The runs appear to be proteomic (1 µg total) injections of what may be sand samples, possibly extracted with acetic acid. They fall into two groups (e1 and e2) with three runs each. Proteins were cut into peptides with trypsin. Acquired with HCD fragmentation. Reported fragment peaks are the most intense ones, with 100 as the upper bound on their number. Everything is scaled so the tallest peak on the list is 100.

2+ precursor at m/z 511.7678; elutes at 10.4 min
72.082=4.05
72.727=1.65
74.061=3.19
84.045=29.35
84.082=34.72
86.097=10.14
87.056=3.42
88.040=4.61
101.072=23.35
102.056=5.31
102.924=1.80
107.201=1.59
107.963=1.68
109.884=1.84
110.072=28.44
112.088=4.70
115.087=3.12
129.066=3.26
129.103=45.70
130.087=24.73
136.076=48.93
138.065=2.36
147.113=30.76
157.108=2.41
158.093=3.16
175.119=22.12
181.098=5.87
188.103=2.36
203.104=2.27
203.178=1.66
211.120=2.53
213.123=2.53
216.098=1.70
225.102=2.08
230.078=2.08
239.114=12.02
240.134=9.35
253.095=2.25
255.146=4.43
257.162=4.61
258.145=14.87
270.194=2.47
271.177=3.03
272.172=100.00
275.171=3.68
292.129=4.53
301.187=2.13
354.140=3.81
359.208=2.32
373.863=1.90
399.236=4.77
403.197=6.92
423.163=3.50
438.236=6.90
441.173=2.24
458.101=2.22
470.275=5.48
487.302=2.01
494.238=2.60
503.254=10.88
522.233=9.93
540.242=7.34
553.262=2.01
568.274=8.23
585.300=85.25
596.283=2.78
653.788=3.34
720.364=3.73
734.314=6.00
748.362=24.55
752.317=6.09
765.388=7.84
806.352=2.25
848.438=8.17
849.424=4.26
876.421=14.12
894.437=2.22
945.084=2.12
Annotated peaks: 147.113 [y1 +K], 275.171 [y2 +Q], 438.236 [y3 +Y], 553.262 [y4 +D], 270.194 [b2 +RL], 399.236 [b3 +E], 470.275 [b4 +A], 585.300 [b5 +D], 748.362 [b6 +Y], 876.421 [b7 +Q], 129.103 [y1-H2O], 130.087 [y1-NH3], 257.162 [y2-H2O], 258.145 [y2-NH3], 568.274 [b5-NH3], 720.364 [a6], 503.254 [precursor-NH3 2+], 84.045 [imm E-H2O], 84.082 [imm K-NH3], 86.097 [imm L/I], 88.040 [imm D], 101.072 [imm Q], 102.056 [imm E], 112.088 [imm R-NH3], 136.076 [imm Y]
Top candidate: RLEADYQK
Confidence: 99%
Modifications: none
Elemental formula: C44H71N13O15
Theoretical neutral mass: 1021.5193 Da
Mass error: +1.7 ppm
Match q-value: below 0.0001
Likely co-fragmented peptide: HTDSVPDPR (2+), giving 175.119 [y1], 239.114 [b2], 272.172 [y2], 354.140 [b3], 441.173 [b4], 540.242 [b5], 752.317 [b7]